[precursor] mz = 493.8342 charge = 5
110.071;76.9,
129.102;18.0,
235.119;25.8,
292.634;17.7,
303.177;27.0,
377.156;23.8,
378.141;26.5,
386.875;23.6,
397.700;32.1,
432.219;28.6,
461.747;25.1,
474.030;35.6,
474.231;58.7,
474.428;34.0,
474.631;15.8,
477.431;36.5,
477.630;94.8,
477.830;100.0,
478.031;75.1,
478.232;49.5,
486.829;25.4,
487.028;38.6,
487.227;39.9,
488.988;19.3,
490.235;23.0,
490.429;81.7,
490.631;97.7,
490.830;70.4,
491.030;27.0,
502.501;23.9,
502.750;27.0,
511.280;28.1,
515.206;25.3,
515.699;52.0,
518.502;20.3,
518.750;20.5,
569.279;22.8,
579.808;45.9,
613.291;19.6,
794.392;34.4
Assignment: QEHPHTDSDLM[Oxidation]HVKPQHEQR - very likely, 90%
PTMs: oxidation on M11
Elemental formula: C102H157N35O35S
Monoisotopic mass: 2464.1302 Da
Matched intensity: 48%
Cleavages seen: 7 of 19
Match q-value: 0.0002
Precursor neutral mass: 2464.135 Da
Order taken from the database: Q1-M11, P15-Q16, Q19-R20
Fragment annotation:
ion	m/z
H immonium	110.071
y2	303.177
b3-H2O	377.156
b3-NH3	378.141
y9^3	386.875
y6^2	397.700
y3	432.219
y7^2	461.747
precursor-H2O^5	490.235
precursor-NH3^5	490.429
precursor-NH3^5 isotope	490.631
precursor-NH3^5 2nd isotope	490.830
precursor-NH3^5 3rd isotope	491.030
y8^2	511.280
b9-NH3^2	515.699
y4	569.279
y9^2	579.808
y6	794.392

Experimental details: Experimental condition: run type: standard; material: synthetic tryptic peptide pool. Acquisition: HCD on Orbitrap Fusion ETD. The peptides are synthetic standards.